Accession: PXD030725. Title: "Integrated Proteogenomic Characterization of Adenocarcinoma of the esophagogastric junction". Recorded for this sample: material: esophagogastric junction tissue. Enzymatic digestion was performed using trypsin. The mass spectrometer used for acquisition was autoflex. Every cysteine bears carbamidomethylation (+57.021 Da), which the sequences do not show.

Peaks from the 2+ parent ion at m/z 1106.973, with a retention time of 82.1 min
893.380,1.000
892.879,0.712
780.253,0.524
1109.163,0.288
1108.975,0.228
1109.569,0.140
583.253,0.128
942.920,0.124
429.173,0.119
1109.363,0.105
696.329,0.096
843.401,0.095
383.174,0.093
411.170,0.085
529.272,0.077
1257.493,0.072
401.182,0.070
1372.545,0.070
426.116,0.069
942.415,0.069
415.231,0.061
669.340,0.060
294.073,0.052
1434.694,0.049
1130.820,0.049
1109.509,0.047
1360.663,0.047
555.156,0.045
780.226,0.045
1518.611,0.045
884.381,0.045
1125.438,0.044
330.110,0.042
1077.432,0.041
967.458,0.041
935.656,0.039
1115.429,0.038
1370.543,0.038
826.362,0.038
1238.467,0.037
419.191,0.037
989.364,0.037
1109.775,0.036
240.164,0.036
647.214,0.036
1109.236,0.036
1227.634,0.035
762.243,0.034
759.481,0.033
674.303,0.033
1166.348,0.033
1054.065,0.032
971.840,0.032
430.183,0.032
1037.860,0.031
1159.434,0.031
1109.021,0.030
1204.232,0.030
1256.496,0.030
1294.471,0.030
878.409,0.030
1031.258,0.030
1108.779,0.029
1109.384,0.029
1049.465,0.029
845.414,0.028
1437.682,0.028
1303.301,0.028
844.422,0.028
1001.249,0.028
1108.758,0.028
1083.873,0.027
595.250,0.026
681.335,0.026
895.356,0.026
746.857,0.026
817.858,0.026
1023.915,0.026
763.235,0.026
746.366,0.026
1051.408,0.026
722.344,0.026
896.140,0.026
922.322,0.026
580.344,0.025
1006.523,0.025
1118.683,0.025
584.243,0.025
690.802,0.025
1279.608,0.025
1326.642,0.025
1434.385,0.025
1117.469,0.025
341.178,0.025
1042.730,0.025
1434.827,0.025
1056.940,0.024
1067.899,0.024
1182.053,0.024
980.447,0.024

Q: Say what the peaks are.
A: {"y2 +CD": 294.073, "y6": 780.253, "y9 +HEI": 1159.434, "y10 +P": 1256.496, "y11 +N": 1370.543, "y15²⁺": 892.879, "y16²⁺ +V": 942.415, "b3 +[Gln->pyro-Glu]-QMS": 330.110, "b4 +V": 429.173, "b6 +PG": 583.253, "b7 +I": 696.329, "b8 +F": 843.401, "y6-H2O": 762.243, "y10-H2O": 1238.467, "y15-NH3²⁺": 884.381, "b4-H2O": 411.170, "a4": 401.182, "internal-SVPG": 341.178, "internal-PGIF": 415.231, "internal-PGIFN": 529.272, "internal-PEEMC": 647.214, "y15²⁺ isotope": 893.380, "y16²⁺ isotope": 942.920}

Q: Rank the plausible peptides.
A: {"[Gln->pyro-Glu]-QMSVPGIFNPHEIPEEMCD": "secure, 99%"}

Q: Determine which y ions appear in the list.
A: y2, y6, y9, y10, y11, y15 and y16.

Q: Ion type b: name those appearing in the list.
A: b3, b4, b6, b7 and b8.